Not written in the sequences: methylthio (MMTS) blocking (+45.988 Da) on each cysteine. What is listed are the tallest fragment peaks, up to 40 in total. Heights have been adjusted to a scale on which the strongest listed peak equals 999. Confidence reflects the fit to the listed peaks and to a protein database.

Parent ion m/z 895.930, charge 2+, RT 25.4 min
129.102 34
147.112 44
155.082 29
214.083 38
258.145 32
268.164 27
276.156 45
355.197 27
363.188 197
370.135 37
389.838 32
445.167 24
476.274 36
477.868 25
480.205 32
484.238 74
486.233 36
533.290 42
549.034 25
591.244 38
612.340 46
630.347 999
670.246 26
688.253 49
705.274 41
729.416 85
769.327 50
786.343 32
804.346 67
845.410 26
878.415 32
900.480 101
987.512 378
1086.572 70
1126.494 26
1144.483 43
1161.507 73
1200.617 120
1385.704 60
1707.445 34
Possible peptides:
1) SSGSSGQNVSGNVPGLSEK, very high, 99%
PTMs: none; Chemical formula: C71H119N23O31; Intensity explained: 88%; Bond coverage: 12 of 18; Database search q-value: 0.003; From protein: Uncharacterized protein LOC113472191 isoform X1 (LOC113472191, A0A3Q0JGY9); Location: 25-43; Protein's organism: Diaphorina citri
Annotated peaks: 129.102: y1-H2O; 147.112: y1; 155.082: int PG; 214.083: b3-H2O; 258.145: y2-H2O; 268.164: int PGL; 276.156: y2; 355.197: int PGLS; 363.188: y3; 445.167: b6-H2O; 476.274: y4; 484.238: int PGLSE; 533.290: y5; 591.244: b7; 612.340: y6-H2O; 630.347: y6; 688.253: b8-NH3; 705.274: b8; 729.416: y7; 786.343: b9-H2O; 804.346: b9; 900.480: y9; 987.512: y10; 1086.572: y11; 1144.483: b13-NH3; 1161.507: b13; 1200.617: y12; 1385.704: y14

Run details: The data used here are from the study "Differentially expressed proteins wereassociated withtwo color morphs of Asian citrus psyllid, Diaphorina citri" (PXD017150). Species of origin: Diaphorina citri. Cleaved with trypsin. Tandem mass spectra were obtained on Q Exactive.